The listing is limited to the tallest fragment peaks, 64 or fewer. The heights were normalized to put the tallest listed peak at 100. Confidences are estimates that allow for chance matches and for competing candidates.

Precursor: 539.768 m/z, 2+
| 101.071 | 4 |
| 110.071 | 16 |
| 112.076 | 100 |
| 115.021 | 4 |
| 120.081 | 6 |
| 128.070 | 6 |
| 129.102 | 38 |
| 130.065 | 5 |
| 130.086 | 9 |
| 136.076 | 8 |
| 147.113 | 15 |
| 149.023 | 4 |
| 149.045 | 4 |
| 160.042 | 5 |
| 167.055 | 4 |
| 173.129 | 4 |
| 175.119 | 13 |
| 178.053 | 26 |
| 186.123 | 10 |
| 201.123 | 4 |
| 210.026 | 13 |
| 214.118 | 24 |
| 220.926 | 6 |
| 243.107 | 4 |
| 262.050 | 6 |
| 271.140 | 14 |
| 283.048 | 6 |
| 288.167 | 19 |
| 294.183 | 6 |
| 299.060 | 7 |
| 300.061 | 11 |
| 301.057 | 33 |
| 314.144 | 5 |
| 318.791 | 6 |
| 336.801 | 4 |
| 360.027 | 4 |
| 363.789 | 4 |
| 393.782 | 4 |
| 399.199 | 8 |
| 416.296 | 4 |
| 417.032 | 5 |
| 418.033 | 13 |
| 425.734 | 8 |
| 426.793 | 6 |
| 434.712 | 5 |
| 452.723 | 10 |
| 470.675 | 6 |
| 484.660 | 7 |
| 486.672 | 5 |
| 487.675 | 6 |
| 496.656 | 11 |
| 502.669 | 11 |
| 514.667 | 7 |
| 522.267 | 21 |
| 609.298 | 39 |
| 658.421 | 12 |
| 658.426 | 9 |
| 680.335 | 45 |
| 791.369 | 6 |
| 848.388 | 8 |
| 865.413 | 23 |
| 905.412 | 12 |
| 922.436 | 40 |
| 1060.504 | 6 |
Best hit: K[+27.9949]GGQASGGNFK
Reliability: 0.90
Competing matches: none in contention
Mods: formylation on K1 | Elemental formula: C45H71N15O16
Labelled peaks: y1 147.113, y2 294.183, y5 522.267, y6 609.298, y7 680.335, y9 865.413, y10 922.436, b2 214.118, b3 271.140, b4 399.199, y1-NH3 130.086, y8-NH3 791.369, y9-NH3 848.388, y10-NH3 905.412, a1 129.102, a2 186.123, GGQ internal 243.107, GGQA internal 314.144, imm. Q 101.071, imm. F 120.081

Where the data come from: For digestion, trypsin was used. Processing: isotope clusters collapsed and converted to charge 1; other peaks left as measured.